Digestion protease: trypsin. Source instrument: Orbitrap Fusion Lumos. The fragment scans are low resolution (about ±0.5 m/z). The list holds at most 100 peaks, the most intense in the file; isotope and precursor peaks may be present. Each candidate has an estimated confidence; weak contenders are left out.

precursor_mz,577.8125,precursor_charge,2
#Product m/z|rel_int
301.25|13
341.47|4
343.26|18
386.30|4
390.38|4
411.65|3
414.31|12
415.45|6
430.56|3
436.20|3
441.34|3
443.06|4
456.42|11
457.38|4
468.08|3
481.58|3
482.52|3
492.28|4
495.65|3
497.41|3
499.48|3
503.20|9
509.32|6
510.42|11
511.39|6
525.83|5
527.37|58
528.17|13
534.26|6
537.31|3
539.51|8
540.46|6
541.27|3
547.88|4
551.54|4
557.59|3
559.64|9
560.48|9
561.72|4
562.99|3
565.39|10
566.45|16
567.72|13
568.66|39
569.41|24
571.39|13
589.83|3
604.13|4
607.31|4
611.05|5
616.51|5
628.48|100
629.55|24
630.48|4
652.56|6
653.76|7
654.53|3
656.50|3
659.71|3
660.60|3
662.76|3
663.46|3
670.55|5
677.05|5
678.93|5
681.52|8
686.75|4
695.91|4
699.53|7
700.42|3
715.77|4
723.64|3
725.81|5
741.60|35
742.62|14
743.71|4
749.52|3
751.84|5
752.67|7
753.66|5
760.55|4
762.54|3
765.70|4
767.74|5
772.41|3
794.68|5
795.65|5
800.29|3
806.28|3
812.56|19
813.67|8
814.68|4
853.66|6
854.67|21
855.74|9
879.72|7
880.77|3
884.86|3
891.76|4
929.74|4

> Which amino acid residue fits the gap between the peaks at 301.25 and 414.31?
The gap comes to 113.06. The residue that fits is leucine or isoleucine (L/I), residue mass 113.08.

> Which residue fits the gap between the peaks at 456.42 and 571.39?
Spacing 114.97 -> aspartate (D), residue mass 115.03.

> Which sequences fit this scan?
  DGQLLGDLPAR (prob. 99%)

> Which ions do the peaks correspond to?
y6 (628.48), b5 (527.37), parent-H2O^2 (568.66), y7 (741.60), y6+i (629.55), y8 (854.67), b8 (812.56), y3 (343.26), b6-H2O (566.45), y7+i (742.62), b3 (301.25), y5 (571.39), b4 (414.31), y4 (456.42), b5-NH3 (510.42), y8+i (855.74), b8+i (813.67), b7 (699.53), y4+i (457.38), a4 (386.30), b7+i (700.42)

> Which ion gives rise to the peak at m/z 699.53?
m/z 699.53, ion b7, the first 7 residues (DGQLLGD), charge 1+.